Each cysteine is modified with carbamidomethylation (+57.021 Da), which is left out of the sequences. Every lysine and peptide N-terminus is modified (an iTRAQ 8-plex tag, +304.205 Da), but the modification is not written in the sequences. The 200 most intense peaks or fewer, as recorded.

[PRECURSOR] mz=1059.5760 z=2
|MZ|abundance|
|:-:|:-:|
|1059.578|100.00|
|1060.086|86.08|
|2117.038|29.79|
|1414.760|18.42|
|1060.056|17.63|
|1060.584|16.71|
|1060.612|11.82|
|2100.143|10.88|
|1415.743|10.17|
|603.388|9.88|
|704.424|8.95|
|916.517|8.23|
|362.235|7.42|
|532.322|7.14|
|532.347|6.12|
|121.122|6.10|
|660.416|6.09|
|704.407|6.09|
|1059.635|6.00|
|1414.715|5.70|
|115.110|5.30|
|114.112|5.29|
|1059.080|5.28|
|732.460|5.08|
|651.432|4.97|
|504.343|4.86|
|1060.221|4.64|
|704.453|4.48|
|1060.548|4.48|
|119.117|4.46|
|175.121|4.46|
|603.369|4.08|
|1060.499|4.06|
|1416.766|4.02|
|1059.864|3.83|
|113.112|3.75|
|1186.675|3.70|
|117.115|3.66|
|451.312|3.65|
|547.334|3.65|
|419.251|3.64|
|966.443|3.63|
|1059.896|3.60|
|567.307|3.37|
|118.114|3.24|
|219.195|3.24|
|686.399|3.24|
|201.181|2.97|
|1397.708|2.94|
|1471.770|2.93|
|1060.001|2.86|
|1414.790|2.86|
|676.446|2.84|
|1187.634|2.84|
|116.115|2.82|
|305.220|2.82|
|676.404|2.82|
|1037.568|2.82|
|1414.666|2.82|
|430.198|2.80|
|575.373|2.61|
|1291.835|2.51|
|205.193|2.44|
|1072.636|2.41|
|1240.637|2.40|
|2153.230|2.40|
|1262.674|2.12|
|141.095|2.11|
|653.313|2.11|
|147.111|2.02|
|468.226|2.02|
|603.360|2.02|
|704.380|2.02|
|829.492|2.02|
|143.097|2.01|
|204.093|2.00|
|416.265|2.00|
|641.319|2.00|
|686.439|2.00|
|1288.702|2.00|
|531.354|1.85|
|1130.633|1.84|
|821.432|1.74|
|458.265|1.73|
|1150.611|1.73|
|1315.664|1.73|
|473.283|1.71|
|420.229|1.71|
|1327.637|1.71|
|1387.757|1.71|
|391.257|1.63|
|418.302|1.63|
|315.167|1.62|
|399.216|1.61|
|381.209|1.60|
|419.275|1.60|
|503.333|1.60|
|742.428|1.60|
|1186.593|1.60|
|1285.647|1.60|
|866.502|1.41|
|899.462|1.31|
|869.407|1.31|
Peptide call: GGLATPMGGGVSSLNVQLR
Confidence: 99%
Modifications: only the fixed ones
Formula: C83[13C]7H156N27[15N]O28S
Monoisotopic mass: 2117.1570 Da
Matched intensity: 39%
Cleavages seen: 12 of 18
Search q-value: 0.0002
Species: Arachis hypogaea
Neutral mass: 2117.137 Da
Order not fixed by the main ion series: P6-M7, G10-V11, L14-V16, Q17-L18
Marked peaks: y1 175.121, y3 416.265, y6 742.428, y7 829.492, y8 916.517, y10 1072.636, y12 1186.675, y14 1414.760, b1 362.235, b2 419.251, b3 532.347, b4 603.369, b5 704.424, y8-NH3 899.462, y14-NH3 1397.708, b5-H2O 686.399, b14-H2O 1471.770, a2 391.257, a3 504.343, parent 2+ 1059.578, internal SLN 315.167, tag reporter 113.112, tag reporter 114.112, tag reporter 115.110, tag reporter 116.115, tag reporter 117.115, tag reporter 118.114, tag reporter 119.117, tag reporter 121.122, y14 isotope 1415.743, y14 2nd isotope 1416.766

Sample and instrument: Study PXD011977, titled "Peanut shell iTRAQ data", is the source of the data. Derived from Arachis hypogaea. Sample details: run type: fraction series; material: shell; extract: high-pH reversed-phase peptide fraction; itraq channels: mixed treatment conditions. Protease: trypsin. MS/MS acquired on TripleTOF 5600.